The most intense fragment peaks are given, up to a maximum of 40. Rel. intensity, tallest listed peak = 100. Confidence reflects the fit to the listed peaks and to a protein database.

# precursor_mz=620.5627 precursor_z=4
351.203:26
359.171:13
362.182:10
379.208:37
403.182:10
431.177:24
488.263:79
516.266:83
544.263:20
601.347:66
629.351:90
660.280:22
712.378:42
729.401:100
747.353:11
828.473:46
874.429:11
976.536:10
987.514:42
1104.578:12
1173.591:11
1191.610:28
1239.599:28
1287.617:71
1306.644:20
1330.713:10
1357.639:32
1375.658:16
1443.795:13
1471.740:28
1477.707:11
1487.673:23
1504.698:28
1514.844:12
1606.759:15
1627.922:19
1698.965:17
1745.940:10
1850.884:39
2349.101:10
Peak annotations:
351.20: y3 +FGK
488.26: y4 +H
601.35: y5 +L
729.40: y6 +Q
828.47: y7 +V
1104.58: y9 +EF
1191.61: y10 +S
1306.64: y11 +D
1606.76: y13 +NW
1850.88: y15 +PF
379.21: b3 +IHQ
516.27: b4 +H
629.35: b5 +I
987.51: b8 +PFN
1173.59: b9 +W
1375.66: b11 +DS
1504.70: b12 +E
712.38: y6-NH3
2349.10: y19-NH3
362.18: b3-NH3
1357.64: b11-H2O
1487.67: b12-NH3
359.17: internal PFN
403.18: internal HQH
660.28: internal PFNWD
Interpretation: IHQHIPFNWDSEFVQLHFGK 99%
Modified residues: none
Share of listed intensity explained: 75%
From protein: Electrogenic aspartate/glutamate antiporter SLC25A13, mitochondrial (Slc25a13, Q9QXX4)
Neutral mass: 2478.222 Da
Peptide ends: one end was not made by the enzyme
Residues the ladder does not order: I1-Q3, P6-F7, F18-K20

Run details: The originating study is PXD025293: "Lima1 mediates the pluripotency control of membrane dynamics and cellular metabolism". Taxon: Mus musculus. Recorded for this sample: treatment: proximity-dependent biotinylation of Lima1 interactors; extract: anti-biotin antibody enrichment of biotinylated peptides. Digestion of the proteins employed trypsin. Acquired on timsTOF Pro. The peak lists were processed by MaxQuant, which moves fragments of known charge to their 1+ m/z.